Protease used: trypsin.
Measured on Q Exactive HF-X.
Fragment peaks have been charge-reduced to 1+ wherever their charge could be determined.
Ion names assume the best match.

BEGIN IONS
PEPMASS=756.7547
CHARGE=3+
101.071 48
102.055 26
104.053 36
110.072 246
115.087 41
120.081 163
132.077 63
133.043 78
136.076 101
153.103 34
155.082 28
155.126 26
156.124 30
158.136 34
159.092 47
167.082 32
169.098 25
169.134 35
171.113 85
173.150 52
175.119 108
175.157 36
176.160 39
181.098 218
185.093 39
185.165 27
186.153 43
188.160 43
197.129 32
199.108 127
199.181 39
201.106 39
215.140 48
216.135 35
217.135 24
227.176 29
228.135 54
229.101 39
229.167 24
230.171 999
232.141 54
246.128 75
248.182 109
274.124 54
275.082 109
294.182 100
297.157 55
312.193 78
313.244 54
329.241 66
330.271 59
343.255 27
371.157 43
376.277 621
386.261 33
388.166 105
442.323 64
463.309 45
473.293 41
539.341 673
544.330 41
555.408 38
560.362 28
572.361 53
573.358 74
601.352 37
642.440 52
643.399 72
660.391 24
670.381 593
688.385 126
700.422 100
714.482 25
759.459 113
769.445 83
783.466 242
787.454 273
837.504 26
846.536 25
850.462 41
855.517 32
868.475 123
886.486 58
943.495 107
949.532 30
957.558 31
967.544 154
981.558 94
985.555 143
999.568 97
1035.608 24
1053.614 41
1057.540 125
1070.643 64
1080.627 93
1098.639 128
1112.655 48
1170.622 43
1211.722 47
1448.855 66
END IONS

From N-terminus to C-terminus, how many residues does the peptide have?
Its length is 16 residues.

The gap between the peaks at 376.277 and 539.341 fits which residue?
The residue mass of tyrosine (Y) is 163.063, which matches the gap of 163.064.

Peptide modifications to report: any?
Yes - a TMT 6/10/11-plex tag on K3, carbamidomethylation on C12 and a TMT 6/10/11-plex tag on K16.

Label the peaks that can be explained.
104.053,Imm-M
133.043,Imm-C(cam)
136.076,Imm-Y
230.171,cleaved tag
294.182,internal PTL-H2O
312.193,internal PTL
376.277,y1
388.166,internal LNC[Carbamidomethyl]
539.341,y2
544.330,internal DK[TMT6plex]A
572.361,b3
573.358,internal K[TMT6plex]AGS
601.352,internal DK[TMT6plex]AG
643.399,b4
670.381,y3
700.422,b5
759.459,a6
769.445,b6-H2O
783.466,y4
787.454,b6
943.495,y5
957.558,a8
967.544,b8-H2O
985.555,b8
1057.540,y6
1070.643,a9
1080.627,b9-H2O
1098.639,b9
1170.622,y7
1211.722,b10

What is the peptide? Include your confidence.
VDK[TMT6plex]AGSPTLLNC[Carbamidomethyl]LMYK[TMT6plex], probability 99%

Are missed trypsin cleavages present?
1, located after K3.

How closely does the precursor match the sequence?
The mass error is 0.0 ppm, as the calculated m/z is 756.7547.